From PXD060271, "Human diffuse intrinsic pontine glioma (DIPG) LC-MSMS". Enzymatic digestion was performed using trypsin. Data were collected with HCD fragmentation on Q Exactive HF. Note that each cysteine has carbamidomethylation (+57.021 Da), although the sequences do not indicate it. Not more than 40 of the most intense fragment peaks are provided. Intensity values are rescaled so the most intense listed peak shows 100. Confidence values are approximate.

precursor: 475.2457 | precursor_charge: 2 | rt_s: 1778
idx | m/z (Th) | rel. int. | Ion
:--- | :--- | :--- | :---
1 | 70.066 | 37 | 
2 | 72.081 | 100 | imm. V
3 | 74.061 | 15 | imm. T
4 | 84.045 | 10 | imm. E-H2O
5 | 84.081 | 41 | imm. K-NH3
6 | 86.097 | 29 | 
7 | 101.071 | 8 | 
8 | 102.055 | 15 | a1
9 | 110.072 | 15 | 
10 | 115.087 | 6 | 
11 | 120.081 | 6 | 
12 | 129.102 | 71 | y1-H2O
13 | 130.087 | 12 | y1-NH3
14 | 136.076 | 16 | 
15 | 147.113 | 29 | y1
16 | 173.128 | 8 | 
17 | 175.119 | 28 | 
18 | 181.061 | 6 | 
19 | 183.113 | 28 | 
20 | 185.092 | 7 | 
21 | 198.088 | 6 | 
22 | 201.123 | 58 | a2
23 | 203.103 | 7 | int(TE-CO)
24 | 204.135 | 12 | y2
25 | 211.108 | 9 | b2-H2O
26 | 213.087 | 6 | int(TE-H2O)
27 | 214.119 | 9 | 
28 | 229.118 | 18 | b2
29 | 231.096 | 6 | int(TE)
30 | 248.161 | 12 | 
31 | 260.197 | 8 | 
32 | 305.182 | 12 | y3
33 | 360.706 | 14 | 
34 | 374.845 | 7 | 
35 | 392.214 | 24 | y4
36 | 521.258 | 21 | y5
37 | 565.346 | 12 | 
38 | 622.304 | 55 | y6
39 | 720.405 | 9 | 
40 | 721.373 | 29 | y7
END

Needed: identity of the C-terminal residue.
K, lysine.

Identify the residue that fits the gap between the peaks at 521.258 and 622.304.
Subtraction gives 101.046, which matches the residue mass of threonine (T) (101.048).

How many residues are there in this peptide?
The peptide has 9 residues.

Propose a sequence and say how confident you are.
* EVVTESTGK [99%]

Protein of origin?
Transcription elongation factor SPT5 (SUPT5H, O00267), residues 406 to 414.

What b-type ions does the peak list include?
b2.

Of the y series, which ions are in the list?
y1, y2, y3, y4, y5, y6 and y7.

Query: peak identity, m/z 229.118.
At m/z 229.118: b2, corresponding to the first 2 residues (EV), charge 1+.